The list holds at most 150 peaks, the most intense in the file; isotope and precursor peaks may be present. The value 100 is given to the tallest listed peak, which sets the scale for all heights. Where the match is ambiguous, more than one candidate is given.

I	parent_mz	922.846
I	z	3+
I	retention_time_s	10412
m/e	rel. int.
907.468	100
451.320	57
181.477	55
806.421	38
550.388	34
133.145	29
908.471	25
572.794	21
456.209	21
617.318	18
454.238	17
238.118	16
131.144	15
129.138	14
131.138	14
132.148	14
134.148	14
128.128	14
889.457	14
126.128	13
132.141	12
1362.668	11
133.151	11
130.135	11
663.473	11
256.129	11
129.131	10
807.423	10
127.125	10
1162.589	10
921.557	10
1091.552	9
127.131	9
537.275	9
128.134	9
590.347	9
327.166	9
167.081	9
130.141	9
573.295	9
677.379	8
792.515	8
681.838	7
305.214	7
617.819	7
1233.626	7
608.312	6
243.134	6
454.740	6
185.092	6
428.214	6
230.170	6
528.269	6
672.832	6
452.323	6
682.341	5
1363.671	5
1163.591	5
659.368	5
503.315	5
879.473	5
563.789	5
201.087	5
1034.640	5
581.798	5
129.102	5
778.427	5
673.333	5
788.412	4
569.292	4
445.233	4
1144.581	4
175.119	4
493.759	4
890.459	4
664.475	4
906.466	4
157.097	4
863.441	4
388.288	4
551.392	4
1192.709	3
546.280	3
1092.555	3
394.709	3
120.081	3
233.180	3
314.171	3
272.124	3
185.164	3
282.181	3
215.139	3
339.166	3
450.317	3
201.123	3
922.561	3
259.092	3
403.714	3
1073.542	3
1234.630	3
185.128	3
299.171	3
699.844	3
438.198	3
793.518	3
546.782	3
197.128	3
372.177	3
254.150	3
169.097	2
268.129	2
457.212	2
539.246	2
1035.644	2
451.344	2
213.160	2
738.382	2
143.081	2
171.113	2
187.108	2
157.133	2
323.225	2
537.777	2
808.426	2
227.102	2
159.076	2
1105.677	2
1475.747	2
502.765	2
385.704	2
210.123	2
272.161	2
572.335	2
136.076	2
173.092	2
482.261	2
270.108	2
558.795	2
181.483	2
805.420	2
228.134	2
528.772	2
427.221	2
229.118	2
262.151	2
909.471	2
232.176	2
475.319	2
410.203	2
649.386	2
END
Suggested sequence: (tmtpro)-PTSSETPSAAELVSAIEELVK(tmtpro)
ID confidence: 0.99
PTMs: a TMTpro tag on the N-terminus and a TMTpro tag on K21; Elemental formula: C109[13C]14H206N24[15N]4O42; Calculated mass: 2765.5196 Da; Share of listed intensity explained: 71%; Bonds covered: 17 of 20; Order taken from the database: P1-T2, P7-S8, I16-E17
Interpreted peaks: reporter = 126.128 | reporter = 127.125 | reporter = 127.131 | reporter = 128.128 | reporter = 128.134 | reporter = 129.131 | reporter = 129.138 | reporter = 130.135 | reporter = 130.141 | reporter = 131.138 | reporter = 131.144 | reporter = 132.141 | reporter = 132.148 | reporter = 133.145 | reporter = 133.151 | reporter = 134.148 | internal AA = 143.081 | internal PS-CO = 157.097 | internal AI-CO = 157.133 | internal SA = 159.076 | internal PS-H2O = 167.081 | internal VS-H2O = 169.097 | internal AE-CO = 173.092 | internal PS = 185.092 | internal AI = 185.128 | internal LV-CO = 185.164 | internal VS = 187.108 | internal AE = 201.087 | internal LV = 213.160 | internal EL-CO = 215.139 | internal PSA-H2O = 238.118 | internal EL = 243.134 | internal SAI-H2O = 254.150 | internal PSA = 256.129 | internal EE = 259.092 | internal AAE = 272.124 | internal SAI = 272.161 | cleaved tag = 305.214 | internal AEL = 314.171 | internal PSAA = 327.166 | internal IEE = 372.177 | y1 = 451.320 | y1 13C = 452.323 | internal PSAAE = 456.209 | internal PSAAE 13C = 457.212 | a2 = 475.319 | b2 = 503.315 | y2 = 550.388 | y2 13C = 551.392 | internal PSAAEL = 569.292 | b3-H2O = 572.335 | b3 = 590.347 | a4 = 649.386 | b4-H2O = 659.368 | y3 = 663.473 | y3 13C = 664.475 | b4 = 677.379 | a5 = 778.427 | b5-H2O = 788.412 | y4 = 792.515 | y4 13C = 793.518 | b5 = 806.421 | b5 13C = 807.423 | b5 13C2 = 808.426 | a6 = 879.473 | b6-H2O = 889.457 | b6-H2O 13C = 890.459 | b6 = 907.468 | b6 13C = 908.471 | b6 13C2 = 909.471 | y6 = 1034.640 | y6 13C = 1035.644 | b8-H2O = 1073.542 | b8 = 1091.552 | b8 13C = 1092.555 | y7 = 1105.677 | b9-H2O = 1144.581 | b9 = 1162.589 | b9 13C = 1163.591 | y8 = 1192.709 | b10 = 1233.626 | b10 13C = 1234.630 | b11 = 1362.668 | b11 13C = 1363.671 | b12 = 1475.747

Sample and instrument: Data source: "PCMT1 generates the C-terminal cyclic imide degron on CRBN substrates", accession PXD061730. The study covers Homo sapiens and Mus musculus. Conditions of this sample: run type: fraction series; material: hippocampus; tmt channels: wild type and Crbn knockout mice (4 each); fraction: 14. The protease here was trypsin. Peptides were fragmented with HCD and the spectra were recorded on Orbitrap Eclipse.